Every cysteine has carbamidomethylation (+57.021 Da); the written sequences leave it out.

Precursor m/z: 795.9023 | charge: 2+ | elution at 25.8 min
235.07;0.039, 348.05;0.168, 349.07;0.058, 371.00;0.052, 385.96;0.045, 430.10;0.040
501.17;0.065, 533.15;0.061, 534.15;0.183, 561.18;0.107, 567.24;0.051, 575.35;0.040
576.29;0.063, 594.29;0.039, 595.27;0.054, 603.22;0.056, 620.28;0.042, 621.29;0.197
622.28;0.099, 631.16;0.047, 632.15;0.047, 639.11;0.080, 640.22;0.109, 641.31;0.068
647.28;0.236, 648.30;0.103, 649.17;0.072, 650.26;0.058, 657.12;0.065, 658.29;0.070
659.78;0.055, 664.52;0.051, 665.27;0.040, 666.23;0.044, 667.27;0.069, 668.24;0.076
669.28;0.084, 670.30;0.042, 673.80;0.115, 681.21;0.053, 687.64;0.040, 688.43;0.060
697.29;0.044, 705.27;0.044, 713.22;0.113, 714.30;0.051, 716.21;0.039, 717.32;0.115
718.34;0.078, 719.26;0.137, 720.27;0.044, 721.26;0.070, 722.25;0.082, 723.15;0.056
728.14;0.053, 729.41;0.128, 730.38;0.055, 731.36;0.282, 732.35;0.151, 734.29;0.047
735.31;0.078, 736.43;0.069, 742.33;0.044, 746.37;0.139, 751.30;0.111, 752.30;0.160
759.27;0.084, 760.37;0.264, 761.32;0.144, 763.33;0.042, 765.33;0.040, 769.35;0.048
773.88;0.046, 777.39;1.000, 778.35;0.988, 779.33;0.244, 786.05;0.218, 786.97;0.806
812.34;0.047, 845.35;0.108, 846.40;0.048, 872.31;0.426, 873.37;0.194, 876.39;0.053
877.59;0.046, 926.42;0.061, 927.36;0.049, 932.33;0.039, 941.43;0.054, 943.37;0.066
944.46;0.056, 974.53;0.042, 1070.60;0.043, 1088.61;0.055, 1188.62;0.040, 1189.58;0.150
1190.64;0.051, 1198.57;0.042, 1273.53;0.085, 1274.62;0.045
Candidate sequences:
1) ESGKTNEVVGSQVEK (very strong)
Modifications: none
Molecular formula: C65H111N19O27
Explained intensity: 19%
Backbone bonds with an ion: 4 of 14
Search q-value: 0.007
From protein: Triosephosphate isomerase (tpiA, A0A7W0BZK9)
Organism: Thermaerobacillus caldiproteolyticus
Order not shown by the fragments: S2-K4, T5-N6, E7-V9, G10-K15
Explained peaks:
mz,ion
647.28,y6
648.30,y6 M+1
729.41,y7-NH3 or b7-NH3
731.36,y14++
746.37,y7 or b7
786.97,p-H2O++
845.35,y8 or b8
926.42,b9-H2O
974.53,y9
1189.58,y11
1190.64,y11 M+1
1198.57,b12-H2O

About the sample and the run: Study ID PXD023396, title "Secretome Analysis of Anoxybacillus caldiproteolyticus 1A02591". The material is from Thermaerobacillus caldiproteolyticus. Secreted proteases of a thermophilic deep-sea hydrothermal vent bacterium were surveyed to understand its role in organic nitrogen degradation. The strain was grown in casein medium and the culture supernatant proteome was analysed in a single run. Experimental condition: strain: 1A02591; material: culture supernatant (secretome); medium: casein medium (0.3% casein, 0.2% yeast extract, artificial seawater, pH 7.5); time: 12 h growth at 55°C; extract: TCA/acetone precipitated proteins, trypsin digest; genome: JAEILW000000000. The protease used was trypsin. The instrument was LTQ Orbitrap Elite, and the fragmentation method was CID. The fragment scans are low resolution (about ±0.5 m/z).